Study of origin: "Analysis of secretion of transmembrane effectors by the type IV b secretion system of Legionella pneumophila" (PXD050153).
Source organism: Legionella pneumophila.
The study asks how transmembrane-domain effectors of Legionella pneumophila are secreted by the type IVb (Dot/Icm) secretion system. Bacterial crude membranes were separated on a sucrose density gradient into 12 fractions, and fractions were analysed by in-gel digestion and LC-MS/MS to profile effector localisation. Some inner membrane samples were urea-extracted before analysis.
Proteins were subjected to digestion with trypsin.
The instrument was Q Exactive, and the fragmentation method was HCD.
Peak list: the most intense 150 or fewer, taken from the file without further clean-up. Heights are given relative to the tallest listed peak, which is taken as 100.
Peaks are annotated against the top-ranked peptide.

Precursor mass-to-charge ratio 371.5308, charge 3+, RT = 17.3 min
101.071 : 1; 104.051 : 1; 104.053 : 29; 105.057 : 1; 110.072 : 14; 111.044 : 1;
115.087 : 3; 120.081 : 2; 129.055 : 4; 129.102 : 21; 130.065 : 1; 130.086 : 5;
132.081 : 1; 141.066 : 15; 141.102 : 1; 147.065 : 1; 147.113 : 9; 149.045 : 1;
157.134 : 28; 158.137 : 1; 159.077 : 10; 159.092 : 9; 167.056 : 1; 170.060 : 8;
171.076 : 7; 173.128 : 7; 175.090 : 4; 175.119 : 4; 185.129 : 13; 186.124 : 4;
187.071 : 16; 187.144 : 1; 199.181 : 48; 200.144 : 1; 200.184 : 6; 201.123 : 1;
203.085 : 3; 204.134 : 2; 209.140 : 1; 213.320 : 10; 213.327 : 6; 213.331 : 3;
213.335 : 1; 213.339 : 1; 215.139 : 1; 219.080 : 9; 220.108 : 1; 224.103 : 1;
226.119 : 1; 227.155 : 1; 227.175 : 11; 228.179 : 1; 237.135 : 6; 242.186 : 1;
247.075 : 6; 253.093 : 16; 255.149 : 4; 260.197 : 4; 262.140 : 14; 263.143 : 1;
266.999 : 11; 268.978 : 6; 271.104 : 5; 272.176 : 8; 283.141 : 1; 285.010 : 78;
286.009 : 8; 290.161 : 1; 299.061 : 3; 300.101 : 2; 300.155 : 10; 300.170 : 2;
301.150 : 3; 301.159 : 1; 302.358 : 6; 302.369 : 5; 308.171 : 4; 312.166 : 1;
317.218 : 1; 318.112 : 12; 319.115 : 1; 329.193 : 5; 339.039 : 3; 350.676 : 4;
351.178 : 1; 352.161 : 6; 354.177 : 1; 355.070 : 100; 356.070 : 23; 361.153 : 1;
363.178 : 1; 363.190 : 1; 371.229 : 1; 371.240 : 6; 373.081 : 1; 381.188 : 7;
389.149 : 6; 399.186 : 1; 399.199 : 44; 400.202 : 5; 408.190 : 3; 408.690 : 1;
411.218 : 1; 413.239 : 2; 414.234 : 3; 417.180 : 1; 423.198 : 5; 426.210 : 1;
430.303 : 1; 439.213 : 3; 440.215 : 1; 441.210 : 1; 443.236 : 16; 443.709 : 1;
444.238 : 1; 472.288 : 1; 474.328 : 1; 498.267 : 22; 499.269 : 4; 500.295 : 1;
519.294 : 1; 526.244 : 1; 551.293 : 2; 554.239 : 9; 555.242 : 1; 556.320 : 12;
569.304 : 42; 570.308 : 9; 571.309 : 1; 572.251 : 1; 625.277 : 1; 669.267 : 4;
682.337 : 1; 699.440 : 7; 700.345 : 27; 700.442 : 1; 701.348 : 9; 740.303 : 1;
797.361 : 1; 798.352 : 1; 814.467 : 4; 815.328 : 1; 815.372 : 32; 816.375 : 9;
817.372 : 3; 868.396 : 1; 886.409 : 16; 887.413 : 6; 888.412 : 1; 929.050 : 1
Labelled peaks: {"104.05": "imm. M", "105.06": "imm. M isotope", "110.07": "imm. H", "129.10": "y1-H2O+", "130.09": "y1-NH3+", "147.11": "y1+", "199.18": "a2+", "200.18": "a2+ isotope", "227.18": "b2+", "228.18": "b2+ isotope", "262.14": "y2+", "263.14": "y2+ isotope", "300.16": "internal-LAD", "301.16": "internal-LAD isotope", "308.17": "internal-AVH", "318.11": "internal-ADM", "319.12": "internal-ADM isotope", "350.68": "y6++", "351.18": "y6++ isotope", "352.16": "internal-VHD", "381.19": "y3-H2O+", "389.15": "internal-ADMA", "399.19": "y7-H2O++", "399.20": "y3+", "400.20": "y3+ isotope", "408.19": "y7++", "408.69": "y7++ isotope", "413.24": "b4+", "417.18": "internal-DMAV", "423.20": "internal-AVHD", "439.21": "internal-MAVH", "440.22": "internal-MAVH isotope", "443.71": "y8++", "498.27": "y4+", "499.27": "y4+ isotope", "551.29": "y5-H2O+", "569.30": "y5+", "570.31": "y5+ isotope", "571.31": "y5+ 2nd isotope", "682.34": "y6-H2O+", "700.35": "y6+", "701.35": "y6+ isotope", "797.36": "y7-H2O+", "798.35": "y7-NH3+", "815.37": "y7+", "816.38": "y7+ isotope", "817.37": "y7+ 2nd isotope", "868.40": "y8-H2O+", "886.41": "y8+", "887.41": "y8+ isotope", "888.41": "y8+ 2nd isotope"}
ID: ILADMAVHDK 0.99
Modified residues: none
Formula: C48H81N13O15S
Error: +0.9 ppm
Explained intensity: 44%
Bond coverage: 8 of 9
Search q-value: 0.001
Protein: Large ribosomal subunit protein bL20 (rplT, Q5ZS07)
Location: 94-103
Taxon: Legionella pneumophila
Measured neutral mass: 1111.571 Da
Residues the ladder does not order: none